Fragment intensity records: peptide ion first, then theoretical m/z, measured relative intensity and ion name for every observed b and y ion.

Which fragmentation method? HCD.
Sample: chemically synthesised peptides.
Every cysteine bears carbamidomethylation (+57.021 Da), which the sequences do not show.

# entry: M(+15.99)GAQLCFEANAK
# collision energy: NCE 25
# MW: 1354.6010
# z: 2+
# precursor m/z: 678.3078
147.11   89 = y1+
205.06   475 = b2+
218.15   127 = y2+
276.10   525 = b3+
332.19   151 = y3+
403.23   226 = y4+
404.16   343 = b4+
420.19   7 = y7++
476.73   10 = y8++
517.24   267 = b5+
532.27   203 = y5+
540.76   61 = y9++
576.28   56 = y10++
677.27   87 = b6+
679.34   390 = y6+
824.34   39 = b7+
839.37   999 = y7+
952.46   780 = y8+
1024.42   46 = b9+
1080.51   729 = y9+
1138.47   35 = b10+
1151.55   166 = y10+
1208.57   129 = y11+
1209.50   66 = b11+
END

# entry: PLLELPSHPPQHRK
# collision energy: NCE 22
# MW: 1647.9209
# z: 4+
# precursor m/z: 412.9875
147.11   18 = y1+
211.14   153 = b2+
220.64   5 = y3++
300.50   16 = y7+++
303.21   10 = y2+
324.23   65 = b3+
333.20   8 = y5++
361.87   305 = y9+++
381.72   302 = y6++
399.56   104 = y10+++
440.27   32 = y3+
444.25   38 = b8++
450.25   106 = y7++
453.27   411 = b4+
480.27   110 = y12+++
493.77   136 = y8++
501.61   9 = b13+++
517.96   43 = y13+++
542.29   999 = y9++
566.35   104 = b5+
598.84   256 = y10++
663.36   203 = y11++
665.38   7 = y5+
719.90   37 = y12++
750.44   7 = b7+
762.44   98 = y6+
END

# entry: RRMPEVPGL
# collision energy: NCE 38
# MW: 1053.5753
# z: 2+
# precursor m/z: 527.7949
132.10   60 = y1+
189.12   40 = y2+
271.15   25 = b4++
286.18   774 = y3+
313.21   28 = b2+
335.68   999 = b5++
385.21   151 = b6++
433.74   91 = b7++
444.25   27 = b3+
462.25   70 = b8++
670.35   191 = b5+
769.41   116 = b6+
898.48   18 = y8+
923.49   11 = b8+
END

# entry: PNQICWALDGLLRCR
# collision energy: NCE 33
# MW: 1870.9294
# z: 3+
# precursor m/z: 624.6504
175.12   40 = y1+
212.10   300 = b2+
246.13   8 = y3++
335.15   15 = y2+
340.16   324 = b3+
387.72   561 = y6++
445.24   31 = y7++
453.25   64 = b4+
491.25   14 = y3+
501.78   68 = y8++
537.30   207 = y9++
613.28   34 = b5+
630.34   345 = y10++
710.35   999 = y11++
766.89   608 = y12++
774.44   231 = y6+
799.36   11 = b6+
830.92   520 = y13++
849.42   9 = b14++
887.95   629 = y14++
889.47   13 = y7+
1073.59   9 = y9+
END

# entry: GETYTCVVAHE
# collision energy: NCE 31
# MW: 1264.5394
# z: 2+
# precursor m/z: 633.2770
148.06   98 = y1+
187.07   604 = b2+
285.12   590 = y2+
288.12   474 = b3+
356.16   476 = y3+
357.67   35 = y6++
408.19   99 = y7++
451.18   28 = b4+
455.22   381 = y4+
489.72   61 = y8++
540.24   46 = y9++
552.23   33 = b5+
554.29   232 = y5+
559.75   21 = b10++
712.26   8 = b6+
714.32   502 = y6+
811.33   11 = b7+
815.37   999 = y7+
978.43   335 = y8+
1079.48   216 = y9+
END